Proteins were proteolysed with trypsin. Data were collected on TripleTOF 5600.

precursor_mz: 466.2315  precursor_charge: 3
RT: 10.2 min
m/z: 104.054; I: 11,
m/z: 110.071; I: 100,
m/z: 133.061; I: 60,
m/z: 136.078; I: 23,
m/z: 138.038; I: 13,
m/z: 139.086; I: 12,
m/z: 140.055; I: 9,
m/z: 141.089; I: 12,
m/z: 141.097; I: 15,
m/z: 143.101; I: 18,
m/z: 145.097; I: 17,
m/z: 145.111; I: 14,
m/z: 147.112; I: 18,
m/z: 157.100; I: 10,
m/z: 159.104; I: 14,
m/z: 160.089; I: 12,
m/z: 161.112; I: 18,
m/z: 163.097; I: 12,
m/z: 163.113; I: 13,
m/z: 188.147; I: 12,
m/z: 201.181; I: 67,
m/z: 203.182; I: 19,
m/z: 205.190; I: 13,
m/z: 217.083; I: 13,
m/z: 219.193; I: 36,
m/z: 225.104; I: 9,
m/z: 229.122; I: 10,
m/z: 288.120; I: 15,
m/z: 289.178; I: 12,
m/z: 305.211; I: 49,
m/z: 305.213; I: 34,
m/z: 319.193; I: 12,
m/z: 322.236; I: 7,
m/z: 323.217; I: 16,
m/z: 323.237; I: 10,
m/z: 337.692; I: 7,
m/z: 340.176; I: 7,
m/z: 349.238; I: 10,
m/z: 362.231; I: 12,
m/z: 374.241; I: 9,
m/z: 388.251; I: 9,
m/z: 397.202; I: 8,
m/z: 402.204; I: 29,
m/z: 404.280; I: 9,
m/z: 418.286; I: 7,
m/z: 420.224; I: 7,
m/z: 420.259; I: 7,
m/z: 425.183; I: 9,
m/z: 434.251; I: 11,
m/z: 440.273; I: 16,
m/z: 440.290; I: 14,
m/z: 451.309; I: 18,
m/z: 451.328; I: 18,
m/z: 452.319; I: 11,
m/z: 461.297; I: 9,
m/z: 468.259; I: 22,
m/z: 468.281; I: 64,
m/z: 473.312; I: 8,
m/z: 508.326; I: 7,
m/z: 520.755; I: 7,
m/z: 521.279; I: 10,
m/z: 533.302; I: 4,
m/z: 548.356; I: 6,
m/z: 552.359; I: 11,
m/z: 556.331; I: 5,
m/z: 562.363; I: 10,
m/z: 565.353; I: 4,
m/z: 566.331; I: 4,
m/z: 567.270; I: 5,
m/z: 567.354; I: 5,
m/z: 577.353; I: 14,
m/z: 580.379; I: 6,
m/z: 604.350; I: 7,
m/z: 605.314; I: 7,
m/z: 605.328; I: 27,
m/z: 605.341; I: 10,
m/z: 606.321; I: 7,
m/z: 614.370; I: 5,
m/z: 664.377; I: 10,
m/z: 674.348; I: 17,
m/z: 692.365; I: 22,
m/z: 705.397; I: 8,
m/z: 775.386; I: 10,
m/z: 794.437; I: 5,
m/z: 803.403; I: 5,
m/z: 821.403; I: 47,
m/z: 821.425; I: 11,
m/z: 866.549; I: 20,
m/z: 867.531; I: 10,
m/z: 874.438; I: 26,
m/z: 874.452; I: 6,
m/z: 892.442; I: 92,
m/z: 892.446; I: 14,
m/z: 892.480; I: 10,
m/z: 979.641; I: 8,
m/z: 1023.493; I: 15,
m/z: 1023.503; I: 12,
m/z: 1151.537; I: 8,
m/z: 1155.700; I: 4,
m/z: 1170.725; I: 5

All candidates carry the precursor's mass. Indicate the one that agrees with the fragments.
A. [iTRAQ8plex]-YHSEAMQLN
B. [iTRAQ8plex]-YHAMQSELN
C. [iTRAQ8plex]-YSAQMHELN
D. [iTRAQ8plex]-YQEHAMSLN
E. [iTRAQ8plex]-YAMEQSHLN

Choice A, [iTRAQ8plex]-YHSEAMQLN.

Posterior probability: 99%
Marked peaks: 133.061 [y1], 468.281 [b1], 605.328 [b2], 692.365 [b3], 821.403 [b4], 892.446 [b5], 1023.493 [b6], 1151.537 [b7], 229.122 [y2-NH3], 674.348 [b3-H2O], 803.403 [b4-H2O], 402.204 [b4-H2O 2+], 874.438 [b5-H2O], 567.270 [b7-H2O 2+], 440.273 [a1], 664.377 [a3], 288.120 [int. SEA], 104.054 [imm(M)], 110.071 [imm(H)], 136.078 [imm(Y)], 305.211 [intact tag]